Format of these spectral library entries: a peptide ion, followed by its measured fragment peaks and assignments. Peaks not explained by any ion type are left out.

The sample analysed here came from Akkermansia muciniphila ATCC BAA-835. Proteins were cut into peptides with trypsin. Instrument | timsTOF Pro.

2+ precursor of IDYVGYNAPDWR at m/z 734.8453
  229.119 / 2 b2
  361.198 / 8 y2
  374.170 / 2 b3-H2O
  392.180 / 36 b3
  452.208 / 2 y7-H2O++
  463.254 / 8 a4
  491.249 / 13 b4
  539.258 / 2 y9++
  548.270 / 9 b5
  573.277 / 24 y4
  620.784 / 8 y10++
  621.288 / 11 y10++ M+1
  644.306 / 22 y5
  711.337 / 8 b6
  758.354 / 28 y6
  896.412 / 3 b8
  921.419 / 16 y7
  978.437 / 61 y8
  1077.519 / 2 y9
  1468.681 / 100 parent
Conf.: 99%

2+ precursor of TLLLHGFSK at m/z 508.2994
  215.137 / 5 b2
  251.150 / 3 internal LH
  328.222 / 14 b3
  344.696 / 2 y6++
  364.234 / 5 internal LLH
  381.214 / 9 y3
  421.254 / 6 internal LLHG
  429.183 / 7 internal HGFS
  438.231 / 34 y4
  441.305 / 6 b4
  455.239 / 4 internal LHGF
  499.295 / 3 parent-H2O++
  499.791 / 7 parent-NH3++
  550.366 / 5 a5
  557.280 / 19 y5-H2O
  575.292 / 70 y5
  578.366 / 4 b5
  635.382 / 1 b6
  670.356 / 7 y6-H2O
  688.373 / 67 y6
  782.444 / 10 b7
  801.459 / 100 y7
  869.492 / 1 b8
  914.544 / 26 y8
  1015.589 / 68 parent
Conf.: 99%